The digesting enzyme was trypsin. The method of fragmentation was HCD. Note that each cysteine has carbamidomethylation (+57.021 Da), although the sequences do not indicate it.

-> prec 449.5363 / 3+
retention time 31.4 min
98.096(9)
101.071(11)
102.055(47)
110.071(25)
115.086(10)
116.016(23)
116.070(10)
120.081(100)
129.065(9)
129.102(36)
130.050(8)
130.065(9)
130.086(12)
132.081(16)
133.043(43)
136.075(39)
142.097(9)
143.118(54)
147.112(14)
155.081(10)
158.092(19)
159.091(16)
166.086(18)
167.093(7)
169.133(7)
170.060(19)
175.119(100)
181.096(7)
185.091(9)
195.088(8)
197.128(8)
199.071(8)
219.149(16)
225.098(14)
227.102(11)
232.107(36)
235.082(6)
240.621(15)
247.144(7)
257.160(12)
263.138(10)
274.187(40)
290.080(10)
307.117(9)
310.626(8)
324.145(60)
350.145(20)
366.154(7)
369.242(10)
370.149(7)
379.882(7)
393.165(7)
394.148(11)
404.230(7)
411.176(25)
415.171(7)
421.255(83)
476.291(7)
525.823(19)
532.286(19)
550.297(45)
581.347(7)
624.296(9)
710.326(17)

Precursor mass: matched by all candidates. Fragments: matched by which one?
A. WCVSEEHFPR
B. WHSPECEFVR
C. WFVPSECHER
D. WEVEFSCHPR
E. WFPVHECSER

Answer: B (WHSPECEFVR). How many b and y ions match? 1 for A, 7 for B, 1 for C, 1 for D and 1 for E.

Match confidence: firm
Fragment ions: 102.055 E immonium; 110.071 H immonium; 120.081 F immonium; 133.043 C(cam) immonium; 158.092 y1-NH3; 159.091 W immonium; 175.119 y1; 185.091 int(SP); 219.149 int(FV-CO); 225.098 int(HS); 227.102 int(PE); 247.144 int(FV); 257.160 y2-NH3; 274.187 y2; 290.080 int(EC); 324.145 b2; 393.165 b3-H2O; 404.230 y3-NH3; 411.176 b3; 421.255 y3; 532.286 y4-H2O; 550.297 y4; 710.326 y5